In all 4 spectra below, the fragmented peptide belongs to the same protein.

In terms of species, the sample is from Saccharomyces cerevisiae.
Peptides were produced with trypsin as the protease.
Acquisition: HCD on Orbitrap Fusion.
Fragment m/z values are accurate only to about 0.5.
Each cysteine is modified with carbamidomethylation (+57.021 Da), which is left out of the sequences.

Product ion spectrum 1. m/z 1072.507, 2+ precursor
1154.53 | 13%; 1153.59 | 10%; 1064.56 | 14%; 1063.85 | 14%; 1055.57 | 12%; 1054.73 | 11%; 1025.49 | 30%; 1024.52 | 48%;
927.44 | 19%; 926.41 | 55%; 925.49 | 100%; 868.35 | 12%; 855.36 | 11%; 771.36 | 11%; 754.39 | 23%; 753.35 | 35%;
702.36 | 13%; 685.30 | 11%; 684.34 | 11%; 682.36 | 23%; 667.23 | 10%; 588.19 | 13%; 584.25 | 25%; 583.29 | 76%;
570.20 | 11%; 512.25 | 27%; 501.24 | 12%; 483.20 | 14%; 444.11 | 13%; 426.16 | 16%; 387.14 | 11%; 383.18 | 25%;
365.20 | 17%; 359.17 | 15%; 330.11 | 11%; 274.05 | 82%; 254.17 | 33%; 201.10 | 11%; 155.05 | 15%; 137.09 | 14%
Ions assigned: y1 +K[Label:13C(6)15N(2)] (155.05) | y2 +V (254.17) | y3 +E (383.18) | y4 +E (512.25) | y5 +A (583.29) | y6 +V (682.36) | y7 +A (753.35) | y8 +D (868.35) | y9 +G (925.49) | y10 +V (1024.52) | y11 +E (1153.59) | b3 +TGD (274.05) | b4 +L (387.14) | b5 +G (444.11) | b6 +G (501.24) | b7 +S (588.19) | b8 +N (702.36) | y1-H2O (137.09) | y3-H2O (365.20) | b5-H2O (426.16) | b6-H2O (483.20) | b7-H2O (570.20) | b8-H2O (684.34) | b9-H2O (771.36) | a4 (359.17) | y5 M+1 (584.25) | y9 M+1 (926.41) | y10 M+1 (1025.49)
Candidate sequences:
  TGDLGGSNSTTEVGDAVAEEVK[Label:13C(6)15N(2)] (99%)

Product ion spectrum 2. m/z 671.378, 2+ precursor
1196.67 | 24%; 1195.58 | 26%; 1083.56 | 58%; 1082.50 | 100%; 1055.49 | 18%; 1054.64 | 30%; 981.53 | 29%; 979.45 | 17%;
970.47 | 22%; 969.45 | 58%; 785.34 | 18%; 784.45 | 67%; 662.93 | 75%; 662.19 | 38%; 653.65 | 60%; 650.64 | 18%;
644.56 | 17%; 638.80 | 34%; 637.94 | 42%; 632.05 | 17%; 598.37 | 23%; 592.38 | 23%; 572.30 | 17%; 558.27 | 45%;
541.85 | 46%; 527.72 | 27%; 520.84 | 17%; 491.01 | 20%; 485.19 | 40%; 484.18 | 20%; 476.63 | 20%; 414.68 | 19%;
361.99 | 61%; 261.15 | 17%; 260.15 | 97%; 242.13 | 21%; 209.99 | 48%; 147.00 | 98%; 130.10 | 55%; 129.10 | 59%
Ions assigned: y1 +K (147.00) | y2 +L (260.15) | y7 (784.45) | y11^2 (592.38) | b10 (969.45) | b10^2 (485.19) | b11 +L (1082.50) | b11^2 (541.85) | b12 +L (1195.58) | b12^2 (598.37) | y1-H2O (129.10) | y2-H2O (242.13) | b6 or y5 (558.27) | precursor-H2O^2 (662.19) | y7 M+1 (785.34) | b10 M+1 (970.47) | b11 M+1 (1083.56) | b12 M+1 (1196.67)
Candidate sequences:
  GTGSVRPEQGLLK (99%)

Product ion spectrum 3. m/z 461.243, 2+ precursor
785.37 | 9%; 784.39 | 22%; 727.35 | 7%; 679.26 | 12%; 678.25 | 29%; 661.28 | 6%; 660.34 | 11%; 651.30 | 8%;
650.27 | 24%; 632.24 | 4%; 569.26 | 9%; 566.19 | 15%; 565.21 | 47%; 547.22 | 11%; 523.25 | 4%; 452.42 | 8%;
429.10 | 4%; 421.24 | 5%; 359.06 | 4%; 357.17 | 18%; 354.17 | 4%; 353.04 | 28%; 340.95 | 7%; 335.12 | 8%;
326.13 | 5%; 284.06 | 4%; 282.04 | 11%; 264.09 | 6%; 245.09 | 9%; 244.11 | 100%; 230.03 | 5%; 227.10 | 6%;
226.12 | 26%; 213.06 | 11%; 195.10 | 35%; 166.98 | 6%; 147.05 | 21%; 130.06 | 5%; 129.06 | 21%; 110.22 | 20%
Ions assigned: y1 +K (147.05) | y2 +P (244.11) | y3 +L (357.17) | y5 +PD (569.26) | y7 +SA (727.35) | y8 +G (784.39) | b2 +HG (195.10) | b3 +S (282.04) | b4 +A (353.04) | b6 +PD (565.21) | b7 +L (678.25) | y1-H2O (129.06) | y2-H2O (226.12) | b3-H2O (264.09) | b4-H2O (335.12) | b6-H2O (547.22) | b7-H2O (660.34) | a2 (166.98) | a7 (650.27) | precursor-H2O^2 (452.42) | b4 M+1 (354.17) | b6 M+1 (566.19) | b7 M+1 (679.26) | y8 M+1 (785.37)
Candidate sequences:
  HGSAPDLPK (99%)

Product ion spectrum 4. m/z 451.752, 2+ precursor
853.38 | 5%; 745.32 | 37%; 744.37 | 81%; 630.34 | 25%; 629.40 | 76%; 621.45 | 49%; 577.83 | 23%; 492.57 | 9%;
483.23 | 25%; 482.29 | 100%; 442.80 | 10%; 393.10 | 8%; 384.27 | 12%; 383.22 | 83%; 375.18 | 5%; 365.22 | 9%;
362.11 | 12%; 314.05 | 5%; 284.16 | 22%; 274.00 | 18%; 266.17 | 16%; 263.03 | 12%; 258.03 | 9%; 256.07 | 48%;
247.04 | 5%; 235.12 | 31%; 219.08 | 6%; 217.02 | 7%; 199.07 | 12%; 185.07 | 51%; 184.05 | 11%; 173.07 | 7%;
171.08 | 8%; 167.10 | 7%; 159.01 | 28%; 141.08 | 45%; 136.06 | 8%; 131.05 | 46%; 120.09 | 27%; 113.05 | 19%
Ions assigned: y1 +R[Label:13C(6)15N(4)] (185.07) | y2 +V (284.16) | y3 +V (383.22) | y4 +V (482.29) | y5 +F (629.40) | y6 +D (744.37) | b2 +GT (159.01) | b3 +D (274.00) | y1-H2O (167.10) | y2-H2O (266.17) | y3-H2O (365.22) | b2-H2O (141.08) | b3-H2O (256.07) | a2 (131.05) | a4 (393.10) | precursor-H2O^2 (442.80) | imm(F) (120.09) | y3 M+1 (384.27) | y4 M+1 (483.23) | y5 M+1 (630.34) | y6 M+1 (745.32)
Candidate sequences:
  GTDFVVVR[Label:13C(6)15N(4)] (99%)

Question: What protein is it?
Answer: 3-isopropylmalate dehydrogenase (LEU2, P04173).

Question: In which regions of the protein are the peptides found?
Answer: GTGSVRPEQGLLK (83-95), GTDFVVVR (129-136), HGSAPDLPK (288-296), TGDLGGSNSTTEVGDAVAEEVK (339-360).

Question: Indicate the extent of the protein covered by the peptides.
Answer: The coverage comes to 52 of 364 residues, or 14%.